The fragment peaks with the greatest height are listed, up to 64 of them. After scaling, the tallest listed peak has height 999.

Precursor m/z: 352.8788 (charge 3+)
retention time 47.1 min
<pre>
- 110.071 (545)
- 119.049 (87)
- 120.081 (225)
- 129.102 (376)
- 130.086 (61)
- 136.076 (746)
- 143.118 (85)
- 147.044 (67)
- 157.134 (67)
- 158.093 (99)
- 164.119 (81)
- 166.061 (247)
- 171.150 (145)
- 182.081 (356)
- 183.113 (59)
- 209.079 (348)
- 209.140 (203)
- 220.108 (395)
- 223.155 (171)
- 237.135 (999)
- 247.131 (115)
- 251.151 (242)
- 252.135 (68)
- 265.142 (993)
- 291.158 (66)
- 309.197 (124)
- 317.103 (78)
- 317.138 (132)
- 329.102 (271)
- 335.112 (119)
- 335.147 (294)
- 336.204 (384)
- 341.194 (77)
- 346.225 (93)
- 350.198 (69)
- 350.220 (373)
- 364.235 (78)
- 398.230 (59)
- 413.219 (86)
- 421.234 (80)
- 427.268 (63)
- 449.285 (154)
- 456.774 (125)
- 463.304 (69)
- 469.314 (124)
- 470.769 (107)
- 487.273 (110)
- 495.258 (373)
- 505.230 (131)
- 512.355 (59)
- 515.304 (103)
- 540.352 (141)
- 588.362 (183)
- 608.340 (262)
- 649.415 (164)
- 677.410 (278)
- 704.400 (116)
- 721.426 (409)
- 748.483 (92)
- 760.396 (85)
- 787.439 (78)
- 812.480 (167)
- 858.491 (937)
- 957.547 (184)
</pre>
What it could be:
1) VVHLIKNAY - firm, 99%
Modifications: none; Calculated monoisotopic mass: 1055.6128 Da; Precursor mass error: +1.7 ppm; Intensity explained: 40%; Backbone bonds with an ion: 6 of 8; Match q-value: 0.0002; Source protein: Integrin beta-2 (ITGB2, P05107); Protein's organism: Homo sapiens; Order not shown by the fragments: K6-A8
Peak assignments: H immonium = 110.071, Y immonium = 136.076, a2+ = 171.150, y1+ = 182.081, b3+ = 336.204, int VHL = 350.220, int HLI = 364.235, y7-NH3++ = 421.234, int IKNA = 427.268, b4+ = 449.285, int VHLI = 463.304, int LIKN = 469.314, y8-NH3++ = 470.769, y4+ = 495.258, y5+ = 608.340, y6-NH3+ = 704.400, y6+ = 721.426, y7+ = 858.491, y8+ = 957.547

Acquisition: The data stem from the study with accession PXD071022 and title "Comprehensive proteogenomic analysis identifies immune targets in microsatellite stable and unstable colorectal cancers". Material from Homo sapiens was analysed. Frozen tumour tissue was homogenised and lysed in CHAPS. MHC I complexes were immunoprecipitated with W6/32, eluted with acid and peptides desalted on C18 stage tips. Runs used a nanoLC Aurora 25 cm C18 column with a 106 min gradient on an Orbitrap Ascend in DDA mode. Conditions of this sample: material: primary tumor tissue (colon); clinical group: colorectal adenocarcinoma; extract: HLA class I peptides (W6/32 immunoprecipitation). The analysis was done without digesting the sample with a protease. What were the spectra measured on? Orbitrap Ascend.